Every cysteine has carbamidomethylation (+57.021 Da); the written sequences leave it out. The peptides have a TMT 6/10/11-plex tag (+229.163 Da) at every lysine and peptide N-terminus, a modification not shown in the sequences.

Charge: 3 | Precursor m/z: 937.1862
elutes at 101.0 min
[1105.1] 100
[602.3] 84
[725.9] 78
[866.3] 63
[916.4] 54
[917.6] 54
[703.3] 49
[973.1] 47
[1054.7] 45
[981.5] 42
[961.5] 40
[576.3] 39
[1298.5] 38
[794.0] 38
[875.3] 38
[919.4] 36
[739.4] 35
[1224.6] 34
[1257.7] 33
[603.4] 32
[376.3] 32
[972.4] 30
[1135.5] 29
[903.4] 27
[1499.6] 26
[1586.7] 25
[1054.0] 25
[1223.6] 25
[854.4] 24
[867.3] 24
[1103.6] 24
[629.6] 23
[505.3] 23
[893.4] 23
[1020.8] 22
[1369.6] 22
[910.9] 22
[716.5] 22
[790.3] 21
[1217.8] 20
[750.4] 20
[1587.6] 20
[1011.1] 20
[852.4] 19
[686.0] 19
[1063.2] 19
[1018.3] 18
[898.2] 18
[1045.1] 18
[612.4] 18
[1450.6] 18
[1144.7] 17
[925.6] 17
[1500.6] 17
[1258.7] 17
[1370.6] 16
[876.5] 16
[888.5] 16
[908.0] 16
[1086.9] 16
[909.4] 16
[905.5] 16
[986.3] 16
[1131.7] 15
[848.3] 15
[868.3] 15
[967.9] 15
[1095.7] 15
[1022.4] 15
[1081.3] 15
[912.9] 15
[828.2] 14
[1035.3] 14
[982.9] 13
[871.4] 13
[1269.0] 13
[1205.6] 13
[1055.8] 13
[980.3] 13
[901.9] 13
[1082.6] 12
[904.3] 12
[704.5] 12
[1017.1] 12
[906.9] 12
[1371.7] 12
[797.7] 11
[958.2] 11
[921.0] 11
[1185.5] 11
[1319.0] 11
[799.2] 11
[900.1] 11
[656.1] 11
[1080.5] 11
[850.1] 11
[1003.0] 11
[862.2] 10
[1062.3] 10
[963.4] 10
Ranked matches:
1. QWITLDTGILESPFIYTPEK	99%
Mods: only the fixed ones | Molecular formula: C127[13C]8H207N25[15N]2O37 | Calculated monoisotopic mass: 2808.5355 Da | Share of listed intensity explained: 37% | Backbone bonds with an ion: 13 of 19
Assignments:
| m/z | ion |
|---|---|
| 376.3 | y1+ |
| 505.3 | y2+ |
| 602.3 | y3+ |
| 603.4 | y3+ 13C |
| 612.4 | y8++ |
| 686.0 | b10++ |
| 703.3 | y4+ |
| 704.5 | y4+ 13C |
| 750.4 | b11++ |
| 794.0 | b12++ |
| 854.4 | b5-NH3+ |
| 862.2 | y13++ |
| 866.3 | y5+ |
| 867.3 | y5+ 13C |
| 871.4 | b5+ |
| 916.4 | b14++ |
| 972.4 | b15++ |
| 986.3 | b6+ |
| 1045.1 | b16-H2O++ |
| 1054.0 | b16++ |
| 1095.7 | b17-H2O++ |
| 1105.1 | b17++ |
| 1217.8 | b19++ or y19-H2O++ |
| 1223.6 | y8+ |
| 1257.7 | b9+ |
| 1258.7 | b9+ 13C |
| 1586.7 | b12+ |
| 1587.6 | b12+ 13C |

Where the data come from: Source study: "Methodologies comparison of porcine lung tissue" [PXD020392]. The sample derives from Sus scrofa domesticus. Conditions of this sample: material: lung tissue; tmt mix: control and hydrogen sulfide inhalation lung samples; fraction: fraction 4. Proteins were digested with trypsin. Measured on Orbitrap Fusion Lumos (CID). The fragment scans are low resolution (about ±0.5 m/z).